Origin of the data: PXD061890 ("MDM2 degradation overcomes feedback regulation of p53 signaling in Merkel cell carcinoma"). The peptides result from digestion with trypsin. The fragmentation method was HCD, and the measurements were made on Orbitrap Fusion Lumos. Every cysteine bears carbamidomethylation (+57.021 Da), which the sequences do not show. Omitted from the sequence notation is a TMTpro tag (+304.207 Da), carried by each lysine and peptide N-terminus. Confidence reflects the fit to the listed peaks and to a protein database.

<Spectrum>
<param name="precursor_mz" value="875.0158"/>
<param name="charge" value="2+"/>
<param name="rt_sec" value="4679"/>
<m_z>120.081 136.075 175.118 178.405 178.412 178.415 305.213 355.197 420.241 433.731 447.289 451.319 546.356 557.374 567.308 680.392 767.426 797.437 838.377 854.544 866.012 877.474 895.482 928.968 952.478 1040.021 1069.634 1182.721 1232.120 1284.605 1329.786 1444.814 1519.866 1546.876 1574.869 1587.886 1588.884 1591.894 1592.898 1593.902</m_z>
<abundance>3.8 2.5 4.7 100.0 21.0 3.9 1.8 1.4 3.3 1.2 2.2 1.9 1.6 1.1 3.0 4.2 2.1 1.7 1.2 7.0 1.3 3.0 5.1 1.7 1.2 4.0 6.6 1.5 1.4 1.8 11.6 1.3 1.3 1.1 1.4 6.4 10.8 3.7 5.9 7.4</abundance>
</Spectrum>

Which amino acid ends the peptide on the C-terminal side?
Residue: arginine (R).

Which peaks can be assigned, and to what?
mz,ion
175.118,y(1) +R
557.374,y(5)
854.544,y(8) +PSL
1069.634,y(10) +SQ
1182.721,y(11) +L
1329.786,y(12) +F
420.241,b(1) +D
567.308,b(2) +F
680.392,b(3) +L
767.426,b(4) +S
895.482,b(5) +Q
877.474,b(5)-H2O
866.012,precursor-H2O²⁺
355.197,int(PSLG)
120.081,imm F
305.213,whole tag

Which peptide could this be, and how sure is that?
DFLSQPSLGLLVR
Confidence: confident, 99%

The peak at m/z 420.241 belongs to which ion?
The identity of the m/z 420.241 peak is b(1): the first residue (D), charge 1+.